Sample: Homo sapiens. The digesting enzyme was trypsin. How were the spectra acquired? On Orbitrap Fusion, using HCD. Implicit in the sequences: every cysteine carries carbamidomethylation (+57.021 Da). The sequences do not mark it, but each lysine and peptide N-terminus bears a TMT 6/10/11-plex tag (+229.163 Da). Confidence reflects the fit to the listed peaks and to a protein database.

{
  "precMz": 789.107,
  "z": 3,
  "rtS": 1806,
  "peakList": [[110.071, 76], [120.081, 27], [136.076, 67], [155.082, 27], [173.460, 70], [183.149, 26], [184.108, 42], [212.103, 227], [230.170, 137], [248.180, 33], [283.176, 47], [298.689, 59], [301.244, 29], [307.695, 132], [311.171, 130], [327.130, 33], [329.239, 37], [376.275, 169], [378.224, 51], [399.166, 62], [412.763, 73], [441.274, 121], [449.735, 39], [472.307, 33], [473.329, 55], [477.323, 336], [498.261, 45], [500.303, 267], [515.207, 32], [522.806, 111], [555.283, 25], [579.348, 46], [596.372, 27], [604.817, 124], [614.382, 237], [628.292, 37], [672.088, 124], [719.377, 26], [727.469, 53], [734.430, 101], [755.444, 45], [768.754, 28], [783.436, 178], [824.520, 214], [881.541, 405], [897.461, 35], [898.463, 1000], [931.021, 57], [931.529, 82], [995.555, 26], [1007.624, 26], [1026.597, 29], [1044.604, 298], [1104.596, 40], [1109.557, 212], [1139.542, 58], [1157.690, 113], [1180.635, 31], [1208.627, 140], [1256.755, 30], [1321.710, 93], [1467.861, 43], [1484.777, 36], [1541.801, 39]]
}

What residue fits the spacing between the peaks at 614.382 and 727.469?
The peaks are 113.087 apart, matching leucine or isoleucine (L/I) with residue mass 113.084.

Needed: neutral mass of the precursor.
The m/z less the proton mass (1.00728), all multiplied by 3, is 2364.299 Da.

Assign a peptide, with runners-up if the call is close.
{"VGNPWDPNVLYGPLHTK": "very strong"}

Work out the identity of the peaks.
| m/z | ion |
|---|---|
| 376.275 | y_1 +K |
| 477.323 | y_2 +T |
| 614.382 | y_3 +H |
| 307.695 | y_3++ |
| 727.469 | y_4 +L |
| 824.520 | y_5 +P |
| 412.763 | y_5++ |
| 881.541 | y_6 +G |
| 441.274 | y_6++ |
| 1044.604 | y_7 +Y |
| 522.806 | y_7++ |
| 1157.690 | y_8 +L |
| 579.348 | y_8++ |
| 1256.755 | y_9 +V |
| 1467.861 | y_11 +PN |
| 734.430 | y_11++ |
| 329.239 | b_1 +V |
| 500.303 | b_3 +GN |
| 783.436 | b_5 +PW |
| 898.463 | b_6 +D |
| 1109.557 | b_8 +PN |
| 1208.627 | b_9 +V |
| 1321.710 | b_10 +L |
| 1484.777 | b_11 +Y |
| 1541.801 | b_12 +G |
| 596.372 | y_3-H2O |
| 298.689 | y_3-H2O++ |
| 1026.597 | y_7-H2O |
| 301.244 | a_1 |
| 472.307 | a_3 |
| 755.444 | a_5 |
| 1180.635 | a_9 |
| 155.082 | GP internal |
| 184.108 | NP-CO internal |
| 212.103 | NP internal |
| 311.171 | PNV internal |
| 327.130 | DPN internal |
| 399.166 | PWD internal |
| 110.071 | immonium H |
| 136.076 | immonium Y |
| 230.170 | cleaved tag |

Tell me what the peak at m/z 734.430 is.
m/z 734.430: y_11++, the last 11 residues (PNVLYGPLHTK), charge 2+.

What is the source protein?
Alpha-aminoadipic semialdehyde dehydrogenase (ALDH7A1, P49419), residues 359 to 375.

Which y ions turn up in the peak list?
y1, y2, y3, y4, y5, y6, y7, y8, y9 and y11.

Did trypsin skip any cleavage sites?
None.